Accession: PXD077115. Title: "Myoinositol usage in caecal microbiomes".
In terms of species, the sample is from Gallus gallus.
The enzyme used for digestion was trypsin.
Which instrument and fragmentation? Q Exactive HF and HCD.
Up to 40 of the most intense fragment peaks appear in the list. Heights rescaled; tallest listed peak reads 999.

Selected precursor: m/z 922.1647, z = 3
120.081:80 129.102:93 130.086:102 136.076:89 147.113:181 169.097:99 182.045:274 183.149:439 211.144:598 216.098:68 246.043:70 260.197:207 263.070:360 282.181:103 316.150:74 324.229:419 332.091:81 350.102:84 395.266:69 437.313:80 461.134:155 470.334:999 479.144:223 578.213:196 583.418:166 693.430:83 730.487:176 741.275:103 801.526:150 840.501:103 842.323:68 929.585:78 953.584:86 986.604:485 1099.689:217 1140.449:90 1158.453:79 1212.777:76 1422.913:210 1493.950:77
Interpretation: DM[Oxidation]SEVYTTNTIAPLLLGQAFLPLLK - firm, 99%
Chemical formula: C127H206N28O38S; Calculated monoisotopic mass: 2763.4769 Da; Error: -1.7 ppm; Matched intensity: 92%; Bonds covered: 19 of 24; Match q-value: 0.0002
Marked peaks: {"120.081": "immonium F", "129.102": "y1-H2O", "130.086": "y1-NH3", "136.076": "immonium Y", "147.113": "y1", "169.097": "AP internal", "183.149": "PL-CO internal", "211.144": "PL internal", "216.098": "TN internal", "260.197": "y2", "263.070": "b2", "282.181": "IAP internal", "316.150": "SEV internal", "324.229": "PLL internal", "332.091": "b3-H2O", "350.102": "b3", "395.266": "IAPL internal", "437.313": "PLLL internal", "461.134": "b4-H2O", "470.334": "y4", "479.144": "b4", "578.213": "b5", "583.418": "y5", "730.487": "y6", "741.275": "b6", "801.526": "y7", "842.323": "b7", "929.585": "y8", "986.604": "y9", "1099.689": "y10", "1140.449": "b10-H2O", "1158.453": "b10", "1212.777": "y11", "1422.913": "y13", "1493.950": "y14"}